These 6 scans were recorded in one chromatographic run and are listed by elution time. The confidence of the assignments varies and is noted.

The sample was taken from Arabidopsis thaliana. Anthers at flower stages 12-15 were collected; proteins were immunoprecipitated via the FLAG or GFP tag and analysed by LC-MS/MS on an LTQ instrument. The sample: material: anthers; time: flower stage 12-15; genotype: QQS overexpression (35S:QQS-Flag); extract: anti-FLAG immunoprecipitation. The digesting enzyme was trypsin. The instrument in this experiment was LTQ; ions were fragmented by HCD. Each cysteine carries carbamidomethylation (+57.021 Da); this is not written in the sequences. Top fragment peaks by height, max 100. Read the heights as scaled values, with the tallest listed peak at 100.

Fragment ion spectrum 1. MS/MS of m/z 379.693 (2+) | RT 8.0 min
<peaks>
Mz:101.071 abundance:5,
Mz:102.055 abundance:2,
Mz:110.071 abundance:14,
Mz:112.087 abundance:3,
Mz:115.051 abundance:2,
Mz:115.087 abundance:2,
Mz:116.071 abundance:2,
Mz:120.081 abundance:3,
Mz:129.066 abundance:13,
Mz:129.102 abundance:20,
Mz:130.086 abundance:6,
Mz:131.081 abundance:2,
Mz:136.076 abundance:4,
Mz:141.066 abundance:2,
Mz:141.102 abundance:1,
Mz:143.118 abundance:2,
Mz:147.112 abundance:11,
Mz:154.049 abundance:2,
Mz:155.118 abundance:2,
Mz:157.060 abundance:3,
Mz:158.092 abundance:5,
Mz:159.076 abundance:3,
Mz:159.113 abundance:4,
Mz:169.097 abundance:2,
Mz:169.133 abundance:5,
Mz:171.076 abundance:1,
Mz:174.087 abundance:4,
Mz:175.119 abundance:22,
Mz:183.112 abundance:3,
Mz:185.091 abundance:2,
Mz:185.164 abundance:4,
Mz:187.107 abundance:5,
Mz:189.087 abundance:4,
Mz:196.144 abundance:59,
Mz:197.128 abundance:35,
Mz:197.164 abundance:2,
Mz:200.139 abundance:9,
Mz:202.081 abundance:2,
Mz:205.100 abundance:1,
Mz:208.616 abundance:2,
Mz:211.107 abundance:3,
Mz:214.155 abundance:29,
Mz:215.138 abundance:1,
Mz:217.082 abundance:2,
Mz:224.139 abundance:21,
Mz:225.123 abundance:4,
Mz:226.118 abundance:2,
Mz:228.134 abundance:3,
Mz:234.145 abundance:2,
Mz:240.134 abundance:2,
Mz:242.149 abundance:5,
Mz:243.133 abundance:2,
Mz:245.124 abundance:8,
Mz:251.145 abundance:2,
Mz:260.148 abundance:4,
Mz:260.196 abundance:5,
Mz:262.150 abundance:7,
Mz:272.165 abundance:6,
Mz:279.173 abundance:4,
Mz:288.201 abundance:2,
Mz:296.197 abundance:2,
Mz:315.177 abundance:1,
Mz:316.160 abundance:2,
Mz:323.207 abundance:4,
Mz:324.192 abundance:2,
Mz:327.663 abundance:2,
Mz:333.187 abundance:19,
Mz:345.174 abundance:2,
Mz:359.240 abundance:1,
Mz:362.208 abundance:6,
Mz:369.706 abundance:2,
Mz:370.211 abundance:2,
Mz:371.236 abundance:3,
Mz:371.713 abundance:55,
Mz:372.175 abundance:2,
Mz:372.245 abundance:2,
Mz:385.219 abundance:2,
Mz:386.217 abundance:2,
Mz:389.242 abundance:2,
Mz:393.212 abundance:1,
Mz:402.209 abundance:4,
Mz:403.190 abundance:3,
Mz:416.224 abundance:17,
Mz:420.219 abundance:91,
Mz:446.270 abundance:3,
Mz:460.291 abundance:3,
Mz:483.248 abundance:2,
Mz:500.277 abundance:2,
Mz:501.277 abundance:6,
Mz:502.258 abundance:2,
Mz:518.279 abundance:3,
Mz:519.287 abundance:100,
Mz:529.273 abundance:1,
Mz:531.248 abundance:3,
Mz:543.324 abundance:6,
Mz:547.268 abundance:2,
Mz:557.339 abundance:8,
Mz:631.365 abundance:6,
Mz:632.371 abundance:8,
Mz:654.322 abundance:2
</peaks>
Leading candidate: NLDPSGR
Certainty: likely, 80%
Assignments: R-NH3 immonium 112.087; y1-NH3 158.092; y1 175.119; a2 200.139; y4(2+) 208.616; b2-NH3 211.107; b2 228.134; y4 416.224; y5 531.248

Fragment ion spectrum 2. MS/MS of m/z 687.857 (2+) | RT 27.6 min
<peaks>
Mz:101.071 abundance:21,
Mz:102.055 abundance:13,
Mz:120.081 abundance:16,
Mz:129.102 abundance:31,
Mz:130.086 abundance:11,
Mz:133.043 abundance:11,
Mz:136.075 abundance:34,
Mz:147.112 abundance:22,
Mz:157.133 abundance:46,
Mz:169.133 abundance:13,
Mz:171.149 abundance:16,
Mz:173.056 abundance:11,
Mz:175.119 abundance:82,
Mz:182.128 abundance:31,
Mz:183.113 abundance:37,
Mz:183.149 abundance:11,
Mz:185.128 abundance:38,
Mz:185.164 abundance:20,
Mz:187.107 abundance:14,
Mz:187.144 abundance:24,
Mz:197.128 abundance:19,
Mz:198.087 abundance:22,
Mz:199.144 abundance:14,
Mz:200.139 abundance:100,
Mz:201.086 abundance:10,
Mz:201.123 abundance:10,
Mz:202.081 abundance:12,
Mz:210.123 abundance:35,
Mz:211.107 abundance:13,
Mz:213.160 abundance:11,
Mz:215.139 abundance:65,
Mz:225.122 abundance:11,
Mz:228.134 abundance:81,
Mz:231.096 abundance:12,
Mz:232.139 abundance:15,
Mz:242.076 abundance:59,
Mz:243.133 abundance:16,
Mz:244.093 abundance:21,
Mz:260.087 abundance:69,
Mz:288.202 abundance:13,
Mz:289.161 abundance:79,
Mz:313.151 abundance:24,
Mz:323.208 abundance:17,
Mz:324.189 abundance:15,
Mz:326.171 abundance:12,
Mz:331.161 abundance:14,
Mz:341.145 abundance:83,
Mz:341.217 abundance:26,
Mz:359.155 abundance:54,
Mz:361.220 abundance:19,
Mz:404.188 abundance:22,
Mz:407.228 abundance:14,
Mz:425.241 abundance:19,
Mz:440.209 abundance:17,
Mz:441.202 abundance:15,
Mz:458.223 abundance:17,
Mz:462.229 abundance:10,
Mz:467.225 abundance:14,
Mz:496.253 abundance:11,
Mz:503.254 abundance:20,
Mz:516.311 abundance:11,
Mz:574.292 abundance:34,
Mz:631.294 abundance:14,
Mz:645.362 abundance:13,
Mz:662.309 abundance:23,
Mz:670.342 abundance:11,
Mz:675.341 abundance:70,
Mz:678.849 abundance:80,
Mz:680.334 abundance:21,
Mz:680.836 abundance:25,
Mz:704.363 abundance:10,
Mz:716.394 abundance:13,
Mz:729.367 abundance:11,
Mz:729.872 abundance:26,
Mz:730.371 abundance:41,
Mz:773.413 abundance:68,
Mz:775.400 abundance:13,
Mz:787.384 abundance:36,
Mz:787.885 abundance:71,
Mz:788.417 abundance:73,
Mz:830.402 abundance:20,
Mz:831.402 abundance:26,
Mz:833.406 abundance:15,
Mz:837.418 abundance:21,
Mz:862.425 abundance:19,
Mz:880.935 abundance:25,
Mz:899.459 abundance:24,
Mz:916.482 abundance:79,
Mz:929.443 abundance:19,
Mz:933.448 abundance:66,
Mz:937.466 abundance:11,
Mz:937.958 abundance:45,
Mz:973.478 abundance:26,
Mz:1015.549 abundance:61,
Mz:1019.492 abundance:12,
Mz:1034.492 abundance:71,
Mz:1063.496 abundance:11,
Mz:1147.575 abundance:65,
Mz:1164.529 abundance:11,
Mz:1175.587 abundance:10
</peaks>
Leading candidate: QVLTCGAEEVIR
Certainty: near certain, 99%
Explained intensity: 30% | Stretches of unproven order: Q1-V2, A7-E8, E9-V10
Assignments: a1 101.071; E immonium 102.055; C(cam) immonium 133.043; y1 175.119; a2 200.139; b2-H2O 210.123; b2-NH3 211.107; b2 228.134; y2 288.202; b3-H2O 323.208; b3-NH3 324.189; b3 341.217; b4-NH3 425.241; y8-H2O(2+) 458.223; y8(2+) 467.225; y4 516.311; y10(2+) 574.292; precursor-H2O(2+) 678.849; y6 716.394; y7 773.413; y8 933.448; y9 1034.492; y10 1147.575
Likely interfering peptide: DGSVVQLTAVDNR (2+), giving b2 173.056; b3 260.087; y2 289.161; b4 359.155; y3 404.188; y4 503.254; y6 675.341; y8 916.482; y9 1015.549

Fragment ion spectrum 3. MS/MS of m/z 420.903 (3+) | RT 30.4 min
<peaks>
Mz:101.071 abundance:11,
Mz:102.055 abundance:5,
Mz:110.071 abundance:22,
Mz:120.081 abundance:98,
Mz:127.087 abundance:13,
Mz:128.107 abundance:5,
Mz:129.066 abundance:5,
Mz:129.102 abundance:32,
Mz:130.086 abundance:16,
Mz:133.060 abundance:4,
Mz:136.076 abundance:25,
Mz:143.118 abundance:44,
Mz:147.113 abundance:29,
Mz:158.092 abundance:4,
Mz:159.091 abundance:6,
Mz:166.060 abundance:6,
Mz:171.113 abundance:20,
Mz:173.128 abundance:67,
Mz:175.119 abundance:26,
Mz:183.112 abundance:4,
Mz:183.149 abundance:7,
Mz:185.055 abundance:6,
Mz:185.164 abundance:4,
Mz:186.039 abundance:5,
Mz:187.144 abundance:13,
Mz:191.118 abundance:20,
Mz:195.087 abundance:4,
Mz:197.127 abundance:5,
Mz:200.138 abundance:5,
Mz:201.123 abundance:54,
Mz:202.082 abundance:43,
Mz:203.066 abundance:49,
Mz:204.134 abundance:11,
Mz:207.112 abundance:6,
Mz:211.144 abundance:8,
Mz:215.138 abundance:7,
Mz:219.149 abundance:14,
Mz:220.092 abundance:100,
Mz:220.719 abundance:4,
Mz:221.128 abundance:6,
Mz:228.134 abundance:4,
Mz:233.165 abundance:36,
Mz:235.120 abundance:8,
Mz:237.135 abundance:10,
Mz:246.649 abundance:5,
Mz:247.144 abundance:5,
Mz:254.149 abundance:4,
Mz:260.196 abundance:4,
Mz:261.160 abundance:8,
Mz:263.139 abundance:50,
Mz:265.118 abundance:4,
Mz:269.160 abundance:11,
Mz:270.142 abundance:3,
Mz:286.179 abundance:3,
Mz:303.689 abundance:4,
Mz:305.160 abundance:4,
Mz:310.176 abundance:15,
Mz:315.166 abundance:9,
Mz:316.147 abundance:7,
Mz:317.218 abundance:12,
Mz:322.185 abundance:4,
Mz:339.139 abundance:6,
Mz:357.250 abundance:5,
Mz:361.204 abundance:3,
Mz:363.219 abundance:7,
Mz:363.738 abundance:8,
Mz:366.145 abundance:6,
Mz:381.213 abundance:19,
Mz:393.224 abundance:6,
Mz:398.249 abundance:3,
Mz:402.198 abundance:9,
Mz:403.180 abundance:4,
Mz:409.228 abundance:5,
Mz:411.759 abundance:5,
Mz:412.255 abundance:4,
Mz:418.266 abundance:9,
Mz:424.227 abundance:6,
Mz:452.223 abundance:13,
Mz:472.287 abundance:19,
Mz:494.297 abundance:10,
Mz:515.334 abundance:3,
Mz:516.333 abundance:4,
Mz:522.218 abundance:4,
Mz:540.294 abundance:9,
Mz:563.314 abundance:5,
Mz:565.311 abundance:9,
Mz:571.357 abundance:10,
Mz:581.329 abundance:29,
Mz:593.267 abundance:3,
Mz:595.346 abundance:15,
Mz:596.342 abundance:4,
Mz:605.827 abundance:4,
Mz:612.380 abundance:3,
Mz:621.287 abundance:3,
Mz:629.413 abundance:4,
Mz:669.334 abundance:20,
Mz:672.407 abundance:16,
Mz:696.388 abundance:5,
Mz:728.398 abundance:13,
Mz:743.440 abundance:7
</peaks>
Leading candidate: SGHGLLTTLAYK
Certainty: very likely, 90%
Explained intensity: 17% | Stretches of unproven order: S1-G4
Assignments: H immonium 110.071; y1-H2O 129.102; y1-NH3 130.086; Y immonium 136.076; y1 147.113; y2 310.176; b4 339.139; y3 381.213; a5 424.227; b5 452.223; y4 494.297; b6 565.311; y5 595.346; y6 696.388

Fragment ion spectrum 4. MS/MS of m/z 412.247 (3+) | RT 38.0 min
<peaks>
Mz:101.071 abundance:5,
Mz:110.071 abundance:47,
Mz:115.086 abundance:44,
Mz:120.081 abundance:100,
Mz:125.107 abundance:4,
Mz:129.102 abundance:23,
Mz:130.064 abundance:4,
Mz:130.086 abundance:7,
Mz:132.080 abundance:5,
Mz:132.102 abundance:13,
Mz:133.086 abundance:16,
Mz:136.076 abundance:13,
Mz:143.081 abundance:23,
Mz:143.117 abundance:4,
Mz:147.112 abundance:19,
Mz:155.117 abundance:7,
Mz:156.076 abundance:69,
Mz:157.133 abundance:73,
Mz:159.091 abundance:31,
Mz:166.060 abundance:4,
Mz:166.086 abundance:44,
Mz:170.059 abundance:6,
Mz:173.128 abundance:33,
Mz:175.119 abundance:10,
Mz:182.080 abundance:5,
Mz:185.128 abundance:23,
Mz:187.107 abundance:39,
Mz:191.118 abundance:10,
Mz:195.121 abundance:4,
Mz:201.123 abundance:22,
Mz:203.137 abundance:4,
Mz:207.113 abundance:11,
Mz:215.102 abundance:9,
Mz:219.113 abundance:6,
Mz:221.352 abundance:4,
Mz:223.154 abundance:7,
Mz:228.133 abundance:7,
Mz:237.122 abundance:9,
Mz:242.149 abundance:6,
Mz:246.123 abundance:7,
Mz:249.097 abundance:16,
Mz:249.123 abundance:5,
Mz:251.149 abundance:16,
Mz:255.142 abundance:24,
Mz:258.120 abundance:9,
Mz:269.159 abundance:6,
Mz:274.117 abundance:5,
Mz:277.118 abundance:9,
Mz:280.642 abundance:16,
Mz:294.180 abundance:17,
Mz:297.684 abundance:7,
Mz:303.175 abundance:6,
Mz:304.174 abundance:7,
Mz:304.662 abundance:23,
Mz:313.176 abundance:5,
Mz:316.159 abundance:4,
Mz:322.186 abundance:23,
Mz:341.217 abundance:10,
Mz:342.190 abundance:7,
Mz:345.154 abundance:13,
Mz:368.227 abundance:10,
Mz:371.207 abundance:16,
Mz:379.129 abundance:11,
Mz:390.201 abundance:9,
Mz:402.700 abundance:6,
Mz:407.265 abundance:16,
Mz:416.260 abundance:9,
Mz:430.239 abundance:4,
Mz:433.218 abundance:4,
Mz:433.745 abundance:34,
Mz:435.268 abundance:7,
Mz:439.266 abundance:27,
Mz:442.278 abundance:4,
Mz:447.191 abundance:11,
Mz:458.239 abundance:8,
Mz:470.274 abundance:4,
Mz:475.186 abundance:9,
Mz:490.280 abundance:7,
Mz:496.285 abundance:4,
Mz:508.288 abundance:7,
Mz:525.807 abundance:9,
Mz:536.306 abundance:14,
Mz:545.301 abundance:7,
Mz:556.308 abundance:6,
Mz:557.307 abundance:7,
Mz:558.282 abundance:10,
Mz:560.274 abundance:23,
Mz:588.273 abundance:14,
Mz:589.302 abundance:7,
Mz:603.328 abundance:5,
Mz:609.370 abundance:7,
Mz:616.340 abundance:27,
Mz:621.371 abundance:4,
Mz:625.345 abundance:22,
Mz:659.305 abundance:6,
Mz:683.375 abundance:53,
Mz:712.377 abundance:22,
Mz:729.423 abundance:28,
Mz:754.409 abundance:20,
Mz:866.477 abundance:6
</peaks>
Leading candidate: AIAIHLAELGAR
Certainty: near certain, 99%
Explained intensity: 19% | Stretches of unproven order: A1-I2, G10-A11
Assignments: H immonium 110.071; a2 157.133; y1 175.119; b2 185.128; y3 303.175; y4 416.260; y8(2+) 433.745; y9(2+) 490.280; y10(2+) 525.807; y5 545.301; y6 616.340; y7 729.423; y8 866.477
Likely interfering peptide: AAFELFK (2+), giving b2 143.081; y1 147.112; y2 294.180; y3 407.265; y4 536.306; y5 683.375; y6 754.409

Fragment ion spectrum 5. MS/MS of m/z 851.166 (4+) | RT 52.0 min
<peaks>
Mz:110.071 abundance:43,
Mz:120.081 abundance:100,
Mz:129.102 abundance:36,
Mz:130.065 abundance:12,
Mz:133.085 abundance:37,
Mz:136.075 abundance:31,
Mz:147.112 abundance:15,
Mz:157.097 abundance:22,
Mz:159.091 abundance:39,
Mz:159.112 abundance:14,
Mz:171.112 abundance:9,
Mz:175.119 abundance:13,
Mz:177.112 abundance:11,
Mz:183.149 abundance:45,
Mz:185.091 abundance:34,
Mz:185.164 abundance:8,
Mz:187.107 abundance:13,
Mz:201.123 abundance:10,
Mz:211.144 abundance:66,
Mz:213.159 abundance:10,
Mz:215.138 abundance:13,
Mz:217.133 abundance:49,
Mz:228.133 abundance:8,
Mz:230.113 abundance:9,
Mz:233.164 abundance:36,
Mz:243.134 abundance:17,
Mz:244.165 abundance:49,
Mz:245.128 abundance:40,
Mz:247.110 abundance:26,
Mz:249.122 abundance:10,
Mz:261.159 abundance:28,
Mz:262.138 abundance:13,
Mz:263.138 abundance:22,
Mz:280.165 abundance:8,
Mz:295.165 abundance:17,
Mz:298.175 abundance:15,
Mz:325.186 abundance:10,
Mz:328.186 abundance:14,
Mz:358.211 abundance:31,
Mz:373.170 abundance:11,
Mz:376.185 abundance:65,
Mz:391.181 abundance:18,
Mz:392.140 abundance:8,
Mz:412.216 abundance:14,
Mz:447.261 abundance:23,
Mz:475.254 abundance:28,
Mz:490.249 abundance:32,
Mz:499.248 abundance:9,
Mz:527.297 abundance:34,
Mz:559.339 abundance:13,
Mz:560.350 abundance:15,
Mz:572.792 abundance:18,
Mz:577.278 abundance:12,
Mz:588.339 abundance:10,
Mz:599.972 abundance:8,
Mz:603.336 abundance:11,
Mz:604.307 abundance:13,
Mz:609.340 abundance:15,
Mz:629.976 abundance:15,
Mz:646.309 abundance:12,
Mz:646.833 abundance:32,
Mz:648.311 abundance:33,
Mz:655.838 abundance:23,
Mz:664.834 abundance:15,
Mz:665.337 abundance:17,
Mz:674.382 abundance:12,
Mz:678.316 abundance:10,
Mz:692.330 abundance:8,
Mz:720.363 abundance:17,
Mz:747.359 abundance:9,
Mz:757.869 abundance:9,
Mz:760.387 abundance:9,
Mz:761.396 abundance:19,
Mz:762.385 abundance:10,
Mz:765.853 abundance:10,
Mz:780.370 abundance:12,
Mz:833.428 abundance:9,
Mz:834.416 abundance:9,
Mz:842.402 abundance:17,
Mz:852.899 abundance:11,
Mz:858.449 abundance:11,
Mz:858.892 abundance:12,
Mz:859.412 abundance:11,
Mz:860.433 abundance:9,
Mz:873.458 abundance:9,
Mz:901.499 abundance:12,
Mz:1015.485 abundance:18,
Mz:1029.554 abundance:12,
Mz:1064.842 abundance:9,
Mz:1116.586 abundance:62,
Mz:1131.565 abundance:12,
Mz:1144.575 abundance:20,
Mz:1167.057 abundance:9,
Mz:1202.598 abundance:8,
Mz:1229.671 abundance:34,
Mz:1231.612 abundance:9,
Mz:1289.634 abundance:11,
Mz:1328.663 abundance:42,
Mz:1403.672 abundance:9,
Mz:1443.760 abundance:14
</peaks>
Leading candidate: LPFPSGSVDAVHAGAALHCWPSPTNAIAEICR
Certainty: very likely, 90%
Explained intensity: 30% | Stretches of unproven order: L1-P2, P4-H12, A13-C19, P23-A26, E29-C31
Assignments: H immonium 110.071; F immonium 120.081; W immonium 159.091; y1 175.119; a2 183.149; b2 211.144; b3 358.211; internal-SVDA 373.170; y10(2+) 572.792; y4 577.278; b12(2+) 604.307; b19(3+) 629.976; y5 648.311; y12(2+) 664.834; y12(2+) M+1 665.337; y13(2+) 757.869; y6 761.396; y29(3+) 1015.485; y10 1144.575; y11 1231.612; y12 1328.663

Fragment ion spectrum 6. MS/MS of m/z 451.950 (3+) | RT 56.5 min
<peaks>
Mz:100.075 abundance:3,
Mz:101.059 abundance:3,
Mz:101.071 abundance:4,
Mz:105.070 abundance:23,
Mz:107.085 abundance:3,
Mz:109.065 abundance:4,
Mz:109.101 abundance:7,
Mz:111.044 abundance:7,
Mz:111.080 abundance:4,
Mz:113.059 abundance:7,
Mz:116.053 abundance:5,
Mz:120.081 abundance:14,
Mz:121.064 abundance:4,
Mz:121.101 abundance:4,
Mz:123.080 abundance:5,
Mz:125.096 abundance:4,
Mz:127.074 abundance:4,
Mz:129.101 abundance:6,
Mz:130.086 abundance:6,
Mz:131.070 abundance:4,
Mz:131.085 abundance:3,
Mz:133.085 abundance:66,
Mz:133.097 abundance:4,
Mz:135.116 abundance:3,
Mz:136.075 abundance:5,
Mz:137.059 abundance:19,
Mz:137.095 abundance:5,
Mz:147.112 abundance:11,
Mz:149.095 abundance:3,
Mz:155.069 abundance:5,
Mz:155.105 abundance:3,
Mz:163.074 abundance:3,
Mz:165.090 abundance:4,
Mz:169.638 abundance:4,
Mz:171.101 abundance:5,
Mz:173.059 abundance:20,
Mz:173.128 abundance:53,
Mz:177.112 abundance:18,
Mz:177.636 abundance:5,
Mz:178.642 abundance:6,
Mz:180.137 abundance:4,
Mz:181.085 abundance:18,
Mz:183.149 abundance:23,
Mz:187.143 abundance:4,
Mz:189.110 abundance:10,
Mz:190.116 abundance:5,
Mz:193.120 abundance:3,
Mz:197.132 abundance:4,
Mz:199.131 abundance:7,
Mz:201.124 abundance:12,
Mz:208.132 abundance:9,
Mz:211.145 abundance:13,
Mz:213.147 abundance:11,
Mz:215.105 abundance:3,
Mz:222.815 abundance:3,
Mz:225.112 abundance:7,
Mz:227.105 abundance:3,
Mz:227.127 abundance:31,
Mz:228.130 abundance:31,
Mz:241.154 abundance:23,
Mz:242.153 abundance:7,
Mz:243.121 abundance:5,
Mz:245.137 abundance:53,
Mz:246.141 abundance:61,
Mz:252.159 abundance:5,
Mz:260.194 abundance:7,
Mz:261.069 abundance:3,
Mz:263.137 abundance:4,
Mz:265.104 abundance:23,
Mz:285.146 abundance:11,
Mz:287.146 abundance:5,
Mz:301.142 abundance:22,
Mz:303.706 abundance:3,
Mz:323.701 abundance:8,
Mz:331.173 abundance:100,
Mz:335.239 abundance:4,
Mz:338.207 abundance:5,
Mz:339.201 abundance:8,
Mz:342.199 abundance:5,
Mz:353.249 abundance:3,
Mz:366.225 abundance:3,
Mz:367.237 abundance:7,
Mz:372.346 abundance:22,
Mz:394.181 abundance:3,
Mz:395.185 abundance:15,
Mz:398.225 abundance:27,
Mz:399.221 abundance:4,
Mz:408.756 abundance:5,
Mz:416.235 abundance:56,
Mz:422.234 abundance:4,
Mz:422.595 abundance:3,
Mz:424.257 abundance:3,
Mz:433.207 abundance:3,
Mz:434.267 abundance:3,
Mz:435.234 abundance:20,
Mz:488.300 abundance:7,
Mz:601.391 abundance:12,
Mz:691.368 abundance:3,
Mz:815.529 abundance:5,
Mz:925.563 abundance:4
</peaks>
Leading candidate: SLPLQTLIDILK
Certainty: very likely, 90%
Explained intensity: 11% | Stretches of unproven order: S1-L2, P3-Q5, T6-L7
Assignments: Q immonium 101.071; y1-H2O 129.101; y1-NH3 130.086; y1 147.112; a2 173.128; y3(2+) 187.143; b2 201.124; y2 260.194; y4 488.300; y5 601.391; y7 815.529; y8-H2O 925.563